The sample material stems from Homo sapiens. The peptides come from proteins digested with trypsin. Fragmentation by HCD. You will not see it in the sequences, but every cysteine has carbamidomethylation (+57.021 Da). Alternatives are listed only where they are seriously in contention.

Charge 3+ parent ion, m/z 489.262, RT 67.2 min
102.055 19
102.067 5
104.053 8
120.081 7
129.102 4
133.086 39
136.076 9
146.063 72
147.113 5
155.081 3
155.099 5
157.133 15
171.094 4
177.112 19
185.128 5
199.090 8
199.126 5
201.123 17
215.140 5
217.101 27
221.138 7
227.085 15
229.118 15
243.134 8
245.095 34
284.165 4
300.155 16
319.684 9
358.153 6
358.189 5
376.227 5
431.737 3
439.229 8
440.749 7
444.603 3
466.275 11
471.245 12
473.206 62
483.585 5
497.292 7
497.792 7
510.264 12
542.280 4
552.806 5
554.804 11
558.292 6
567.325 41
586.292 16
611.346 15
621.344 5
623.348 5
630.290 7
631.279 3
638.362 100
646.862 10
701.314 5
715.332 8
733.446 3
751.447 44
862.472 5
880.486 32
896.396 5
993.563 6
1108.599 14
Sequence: [Acetyl]-MALDIEIATYRK
Confidence: 99%
Monoisotopic mass: 1464.7647 Da | Share of listed intensity explained: 80% | Observed mass: 1464.764 Da | Order taken from the database: Y10-R11
Identified fragments:
immonium E: 102.055
immonium M: 104.053
y1-H2O: 129.102
immonium Y: 136.076
a1: 146.063
y1: 147.113
int. AL-CO: 157.133
int. AL: 185.128
int. LD-CO: 201.123
int. IE-CO: 215.140
a2: 217.101
b2-H2O: 227.085
int. LD: 229.118
int. IE: 243.134
b2: 245.095
y4++: 284.165
int. ALD: 300.155
y5++: 319.684
y6++: 376.227
y7++: 440.749
y3: 466.275
int. LDIE: 471.245
b4: 473.206
precursor-NH3+++: 483.585
y8++: 497.292
y8++ isotope: 497.792
y9++: 554.804
a5: 558.292
y4: 567.325
b5: 586.292
y10++: 611.346
y5: 638.362
y11++: 646.862
b6: 715.332
y6: 751.447
y7-H2O: 862.472
y7: 880.486
y8: 993.563
y9: 1108.599